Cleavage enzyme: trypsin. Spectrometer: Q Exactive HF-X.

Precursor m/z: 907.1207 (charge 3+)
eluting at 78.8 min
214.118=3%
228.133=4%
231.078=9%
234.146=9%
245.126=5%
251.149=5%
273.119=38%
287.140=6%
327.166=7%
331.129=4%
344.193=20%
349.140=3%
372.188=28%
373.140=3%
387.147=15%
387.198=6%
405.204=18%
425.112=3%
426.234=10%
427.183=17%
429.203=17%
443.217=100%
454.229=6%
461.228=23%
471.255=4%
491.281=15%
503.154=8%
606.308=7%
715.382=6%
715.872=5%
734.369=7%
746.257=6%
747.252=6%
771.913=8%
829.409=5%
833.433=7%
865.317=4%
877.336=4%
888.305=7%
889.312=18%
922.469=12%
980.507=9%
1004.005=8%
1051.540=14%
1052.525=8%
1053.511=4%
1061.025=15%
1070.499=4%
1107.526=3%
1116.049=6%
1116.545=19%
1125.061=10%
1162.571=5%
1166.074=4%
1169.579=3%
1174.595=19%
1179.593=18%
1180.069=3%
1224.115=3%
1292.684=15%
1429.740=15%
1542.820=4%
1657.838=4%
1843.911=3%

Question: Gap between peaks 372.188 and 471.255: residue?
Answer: Observed 99.067, residue mass 99.068, matched to valine (V).

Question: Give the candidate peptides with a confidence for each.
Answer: TGNVVQNYWDIHLQAFVQN[+0.9840]GTVSK [0.99]

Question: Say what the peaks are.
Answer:
mz,ion
273.119,b3
372.188,b4
344.193,a4
1174.595,y20++
1116.545,y19-NH3++
1179.593,y11
491.281,y5
1061.025,y18++
1292.684,y12
1429.740,y13
1051.540,y10
922.469,y16++
1125.061,y19++
234.146,y2
980.507,y9
1052.525,y18-NH3++
771.913,y14++
1004.005,y17++
833.433,y8
734.369,y7
606.308,y6
715.382,y13++
1116.049,y19-H2O++
454.229,b5-NH3
1162.571,y11-NH3
251.149,internal IH
245.126,a3
228.133,internal VQ
1657.838,y15
1542.820,y14
471.255,b5
1166.074,y20-NH3++
1843.911,y16
1224.115,y21++
214.118,internal NV

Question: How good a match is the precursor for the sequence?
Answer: Expected m/z 907.1207; deviation 0.0 ppm.

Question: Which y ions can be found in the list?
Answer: y2, y5, y6, y7, y8, y9, y10, y11, y12, y13, y14, y15, y16, y17, y18, y19, y20 and y21.

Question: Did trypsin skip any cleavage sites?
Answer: No missed cleavages.

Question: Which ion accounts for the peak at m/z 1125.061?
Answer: The signal at m/z 1125.061 corresponds to y19++, namely the last 19 residues (QNYWDIHLQAFVQNGTVSK), charge 2+.